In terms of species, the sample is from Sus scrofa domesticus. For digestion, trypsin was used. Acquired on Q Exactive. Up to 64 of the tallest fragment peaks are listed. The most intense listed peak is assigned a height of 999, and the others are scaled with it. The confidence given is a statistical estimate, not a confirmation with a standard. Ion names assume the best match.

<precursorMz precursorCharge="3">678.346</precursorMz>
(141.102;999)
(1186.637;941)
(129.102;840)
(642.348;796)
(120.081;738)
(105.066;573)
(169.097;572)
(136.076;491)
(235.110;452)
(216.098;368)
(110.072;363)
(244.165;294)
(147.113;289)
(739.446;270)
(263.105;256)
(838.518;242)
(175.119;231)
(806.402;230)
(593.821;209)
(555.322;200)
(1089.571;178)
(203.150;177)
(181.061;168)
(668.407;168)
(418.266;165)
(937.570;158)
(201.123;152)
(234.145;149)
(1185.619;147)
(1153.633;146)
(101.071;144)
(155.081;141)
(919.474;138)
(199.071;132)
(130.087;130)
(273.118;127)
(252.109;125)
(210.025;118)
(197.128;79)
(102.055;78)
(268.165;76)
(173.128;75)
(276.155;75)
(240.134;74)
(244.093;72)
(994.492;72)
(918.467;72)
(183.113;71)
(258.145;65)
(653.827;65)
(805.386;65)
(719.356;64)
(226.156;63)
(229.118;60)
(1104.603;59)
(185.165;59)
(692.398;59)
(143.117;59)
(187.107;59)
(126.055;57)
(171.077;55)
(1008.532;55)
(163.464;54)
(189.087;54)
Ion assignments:
m/z 101.07: Q immonium
m/z 110.07: H immonium
m/z 120.08: F immonium
m/z 129.10: y1-H2O
m/z 130.09: y1-NH3
m/z 147.11: y1
m/z 199.07: b2-NH3
m/z 201.12: y4-NH3++
m/z 216.10: b2
m/z 234.15: y2
m/z 273.12: b3
m/z 418.27: y4
m/z 555.32: y5
m/z 668.41: y6
m/z 739.45: y7
m/z 838.52: y8
Proposed sequence: SQGGFSSTQDTVVALHALSK - very strong, 99%
Modifications: none | Calculated monoisotopic mass: 2032.0225 Da | Share of listed intensity explained: 33% | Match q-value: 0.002 | Peptide ends: one end was not made by the enzyme | Order not shown by the fragments: S1-Q2, G4-V12, A17-L18